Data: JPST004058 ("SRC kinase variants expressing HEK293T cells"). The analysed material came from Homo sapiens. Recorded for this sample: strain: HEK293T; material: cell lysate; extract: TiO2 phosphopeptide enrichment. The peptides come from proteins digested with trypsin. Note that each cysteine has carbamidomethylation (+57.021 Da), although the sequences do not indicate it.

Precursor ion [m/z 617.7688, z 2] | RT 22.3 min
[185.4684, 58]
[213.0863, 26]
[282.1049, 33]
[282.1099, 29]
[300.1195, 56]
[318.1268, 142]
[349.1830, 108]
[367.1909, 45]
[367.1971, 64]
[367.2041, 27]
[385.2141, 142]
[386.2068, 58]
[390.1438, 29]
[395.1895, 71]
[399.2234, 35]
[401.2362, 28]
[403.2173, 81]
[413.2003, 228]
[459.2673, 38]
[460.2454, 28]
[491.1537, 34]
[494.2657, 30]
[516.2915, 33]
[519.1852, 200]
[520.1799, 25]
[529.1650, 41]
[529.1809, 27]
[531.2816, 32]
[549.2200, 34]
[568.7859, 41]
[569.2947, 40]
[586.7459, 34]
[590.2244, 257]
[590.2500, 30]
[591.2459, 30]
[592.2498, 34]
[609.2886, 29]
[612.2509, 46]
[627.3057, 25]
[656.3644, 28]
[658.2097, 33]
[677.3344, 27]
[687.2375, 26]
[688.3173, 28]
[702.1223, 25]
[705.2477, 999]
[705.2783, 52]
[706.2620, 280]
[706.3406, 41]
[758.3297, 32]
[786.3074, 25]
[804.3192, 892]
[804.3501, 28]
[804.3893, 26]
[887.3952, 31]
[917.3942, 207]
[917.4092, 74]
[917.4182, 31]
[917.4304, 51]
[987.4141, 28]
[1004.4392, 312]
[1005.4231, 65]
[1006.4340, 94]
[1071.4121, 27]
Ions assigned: b2-18 (213.09) | b3-18 (300.12) | b3 (318.13) | int. LVDA (399.22) | int. TSLV (401.24) | b4-18 (413.20) | y3 (519.19) | precursor-98^2 (568.79) | y4 (590.22) | b6-18 (627.31) | y5-18 (687.24) | y5 (705.25) | y6-18 (786.31) | y6 (804.32) | y7 (917.39) | y8-17 (987.41) | y8 (1004.44)
Rank 1: ETSLVDAY(ph)EK
Estimated confidence: firm, 99%
Could also be: -
Molecular formula: C50H80N11O23P
Theoretical neutral mass: 1233.5166 Da
Mass error: +5.2 ppm
Matched intensity: 61%
Bond coverage: 6 of 9
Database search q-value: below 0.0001
From protein: Dihydropyrimidinase-related protein 5 (DPYSL5, Q9BPU6)
Position in protein: 106-115
Observed mass: 1233.523 Da
Residues the ladder does not order: E1-T2, Y8-K10